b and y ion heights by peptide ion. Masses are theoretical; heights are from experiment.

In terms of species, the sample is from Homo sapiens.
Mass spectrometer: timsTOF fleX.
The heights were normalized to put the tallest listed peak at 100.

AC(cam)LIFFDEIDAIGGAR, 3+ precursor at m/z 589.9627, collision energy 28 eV
360.1990 39 y4
458.2432 44 b4
473.2831 100 y5
544.3202 40 y6
605.3116 56 b5
655.8224 60 y12^2
659.3471 45 y7
752.3800 29 b6
772.4312 30 y8
867.4069 27 b7
901.4738 28 y9
996.4495 57 b8
1016.5007 60 y10

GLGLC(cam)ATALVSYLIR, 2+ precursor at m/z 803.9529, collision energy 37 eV
228.1343 35 b3
288.2030 30 y2
341.2183 41 b4
401.2871 35 y3
501.2490 100 b5
564.3504 44 y4
572.2861 35 b6
651.3824 99 y5
673.3338 34 b7
744.3709 23 b8
750.4509 33 y6
857.4550 62 b9
863.5349 42 y7
934.5720 43 y8
956.5234 18 b10
1035.6198 45 y9
1043.5554 5 b11
1106.6569 30 y10
1266.6875 21 y11
1319.7028 26 b13
1432.7869 60 b14

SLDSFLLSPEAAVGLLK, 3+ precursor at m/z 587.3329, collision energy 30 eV
403.1823 75 b4
430.3024 60 y4
449.2738 73 y9^2
492.7899 82 y10^2
529.3708 40 y5
550.2507 20 b5
600.4079 63 y6
663.3348 44 b6
671.4451 100 y7
776.4189 68 b7
780.4376 32 y15^2
800.4876 57 y8
863.4509 50 b8
897.5404 57 y9
960.5037 30 b9
984.5724 59 y10
1097.6565 60 y11

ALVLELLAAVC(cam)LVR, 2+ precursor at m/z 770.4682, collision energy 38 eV
284.1969 51 b3
526.3235 62 b5
547.3021 63 y4
639.4076 74 b6
646.3705 55 y5
717.4076 100 y6
752.4916 51 b7
788.4447 63 y7
823.5287 46 b8
894.5659 19 b9
901.5288 46 y8
993.6343 38 b10
1014.6129 41 y9
1143.6554 46 y10

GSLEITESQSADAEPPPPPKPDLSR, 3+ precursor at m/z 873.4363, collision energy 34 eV
387.1874 80 b4
455.2613 92 y8^2
500.2715 35 b5
600.8404 42 y11^2
601.3192 62 b6
700.8802 94 y13^2
730.3618 44 b7
758.3937 68 y14^2
793.9123 72 y15^2
817.3938 100 b8
837.4283 97 y16^2
944.9736 73 y18^2
945.4524 95 b9
1006.5680 55 y9
1009.4949 59 y19^2
1032.4844 54 b10
1060.0188 65 y20^2
1116.5608 57 y21^2
1218.5485 25 b12

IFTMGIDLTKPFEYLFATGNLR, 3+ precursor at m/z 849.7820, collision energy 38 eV
261.1598 16 b2
288.2030 39 y2
362.2074 53 b3
459.2674 63 y4
527.7877 6 y9^2
550.2694 51 b5
560.3151 56 y5
631.3522 100 y6
663.3535 29 b6
714.3695 54 y12^2
778.3804 39 b7
778.4170 54 y13^2
778.4206 75 y7
828.9207 39 b14^2
828.9409 46 y14^2
885.4628 47 b15^2
885.4829 62 y15^2
891.5047 51 y8
942.9963 46 y16^2
992.5121 29 b9
999.5384 66 y17^2
1028.0491 47 y18^2
1054.5680 16 y9
1093.5693 70 y19^2
1120.6071 27 b10
1144.0931 52 y20^2
1183.6106 8 y10
1217.6274 40 y21^2
1217.6599 36 b11
1427.7318 27 y12

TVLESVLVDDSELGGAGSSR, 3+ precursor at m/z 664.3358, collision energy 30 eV
201.1234 15 b2
239.1244 19 y5^2
314.2074 18 b3
349.1830 22 y3
406.2045 22 y4
443.2500 20 b4
460.7253 17 y10^2
477.2416 21 y5
518.2387 11 y11^2
530.2820 8 b5
534.2631 35 y6
575.7522 21 y12^2
591.2845 100 y7
629.3505 18 b6
681.8284 29 y14^2
704.3686 55 y8
742.4345 12 b7
833.4112 7 y9
841.5029 15 b8
895.9420 14 y18^2
920.4432 15 y10
956.5299 15 b9
1071.5569 18 b10
1150.4971 12 y12
1249.5656 7 y13
1287.6315 11 b12

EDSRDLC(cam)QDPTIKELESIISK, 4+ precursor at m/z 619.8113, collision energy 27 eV
460.3130 54 y4
488.2100 62 b4
523.8082 100 y9^2
547.3450 54 y5
560.2222 44 b9^2
580.3503 63 y10^2
630.8741 66 y11^2
679.4005 7 y12^2
715.8145 57 b12^2
716.3210 49 b6
736.9139 70 y13^2
789.4716 41 y7
800.9432 62 y14^2
876.3516 17 b7
880.9586 62 y15^2
918.5142 19 y8
965.4465 51 b16^2
1004.4102 34 b8
1046.6093 22 y9
1065.5046 71 b18^2

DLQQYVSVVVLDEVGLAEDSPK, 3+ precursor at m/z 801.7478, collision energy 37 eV
331.1976 11 y3
357.1768 8 b3
446.2245 7 y4
458.2427 11 y9^2
485.2354 6 b4
522.7640 8 y10^2
575.2672 13 y5
636.8195 9 y12^2
646.3043 7 y6
648.2988 8 b5
686.3538 19 y13^2
735.8879 5 y14^2
747.3672 27 b6
759.3883 6 y7
816.4098 100 y8
834.3992 11 b7
878.4724 5 y17^2
915.4782 32 y9
933.4677 10 b8
1032.5360 10 b9
1044.5208 10 y10
1131.6045 10 b10
1159.5477 16 y11
1244.6885 1 b11
1272.6318 7 y12
1371.7002 5 y13
1569.8370 5 y15
1587.8264 1 b14

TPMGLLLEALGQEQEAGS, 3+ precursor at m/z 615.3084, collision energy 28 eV
500.2537 45 b5
613.3378 100 b6
726.4219 32 b7
805.3323 23 y8
855.4645 56 b8
918.4163 48 y9
926.5016 46 b9
1039.5856 30 b10
1224.6656 33 b12

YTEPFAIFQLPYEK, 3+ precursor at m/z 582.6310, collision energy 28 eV
265.1183 42 b2
276.1554 56 y2
439.2187 100 y3
462.7449 54 y7^2
491.2137 28 b4
536.2715 82 y4
638.2820 53 b5
649.3555 46 y5
676.8661 18 y11^2
709.3192 59 b6
741.3874 44 y12^2
777.4141 62 y6
822.4033 64 b7
924.4825 25 y7
969.4716 29 b8
1037.5667 27 y8
1097.5303 17 b9
1255.6721 22 y10

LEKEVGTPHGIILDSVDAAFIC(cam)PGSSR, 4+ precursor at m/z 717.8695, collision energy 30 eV
252.1323 56 y5^2
332.1476 52 y6^2
349.1830 27 y3
462.2238 12 y8^2
497.7424 86 y9^2
503.2572 27 y5
524.7747 41 b10^2
533.2609 43 y10^2
637.8588 39 b12^2
663.2879 62 y6
694.4008 44 b13^2
751.9143 45 b14^2
757.4091 29 b7
776.3719 62 y7
795.4303 25 b15^2
844.9645 46 b16^2
902.4780 33 b17^2
923.4404 22 y8
937.9965 65 b18^2
973.5151 100 b19^2
994.4775 23 y9
1047.0493 51 b20^2
1048.5422 28 b10
1103.5913 27 b21^2

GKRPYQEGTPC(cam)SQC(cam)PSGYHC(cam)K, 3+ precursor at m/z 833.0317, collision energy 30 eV
307.1435 72 y2
607.2657 70 y4
740.7919 77 y12^2
751.3192 77 y6
825.3616 100 b14^2
848.3719 66 y7
916.4636 31 b8
1008.4026 29 y8
1017.5112 95 b9
1095.9758 82 b19^2
1480.5767 61 y12